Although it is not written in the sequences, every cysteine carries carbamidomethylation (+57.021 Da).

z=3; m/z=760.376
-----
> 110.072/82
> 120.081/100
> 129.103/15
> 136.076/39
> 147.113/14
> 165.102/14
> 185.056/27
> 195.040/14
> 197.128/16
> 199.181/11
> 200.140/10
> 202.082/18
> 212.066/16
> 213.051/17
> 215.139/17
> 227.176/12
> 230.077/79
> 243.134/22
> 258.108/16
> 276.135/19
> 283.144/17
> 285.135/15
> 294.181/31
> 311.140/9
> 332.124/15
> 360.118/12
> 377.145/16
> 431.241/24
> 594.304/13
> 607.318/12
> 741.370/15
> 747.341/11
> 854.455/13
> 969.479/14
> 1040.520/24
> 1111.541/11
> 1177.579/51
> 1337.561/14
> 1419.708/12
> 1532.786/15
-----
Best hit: DNFQELLLEHADLFYHFK
Conf.: almost certain
Mods: none
Chemical formula: C108H151N25O30
Explained intensity: 84%
Cleavages seen: 13 of 17
Stretches of unproven order: D1-N2, Q4-L6, L8-E9
Identified fragments:
-----
> 110.072/82 imm(H)
> 120.081/100 imm(F)
> 129.103/15 y1-H2O
> 136.076/39 imm(Y)
> 147.113/14 y1
> 165.102/14 ?
> 185.056/27 ?
> 195.040/14 ?
> 197.128/16 ?
> 199.181/11 internal LL-CO
> 200.140/10 ?
> 202.082/18 a2
> 212.066/16 b2-H2O
> 213.051/17 b2-NH3
> 215.139/17 internal EL-CO
> 227.176/12 internal LL
> 230.077/79 b2
> 243.134/22 internal EL
> 258.108/16 internal QE
> 276.135/19 internal FQ
> 283.144/17 internal FY-CO
> 285.135/15 internal HF
> 294.181/31 y2
> 311.140/9 internal FY
> 332.124/15 ?
> 360.118/12 b3-NH3
> 377.145/16 b3
> 431.241/24 y3
> 594.304/13 y4
> 607.318/12 ?
> 741.370/15 y5
> 747.341/11 ?
> 854.455/13 y6
> 969.479/14 y7
> 1040.520/24 y8
> 1111.541/11 ?
> 1177.579/51 y9
> 1337.561/14 ?
> 1419.708/12 y11
> 1532.786/15 y12
-----

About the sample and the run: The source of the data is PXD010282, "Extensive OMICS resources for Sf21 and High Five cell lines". The study covers Spodoptera frugiperda and Trichoplusia ni. Sample details: strain: Sf21; material: cells; extract: tryptic peptides, high pH reversed-phase prefractionated; method: MaxQuant Andromeda peak list, HCD FTMS. Digested with trypsin. Fragment m/z values are singly charged equivalents where a charge could be assigned, and as recorded otherwise.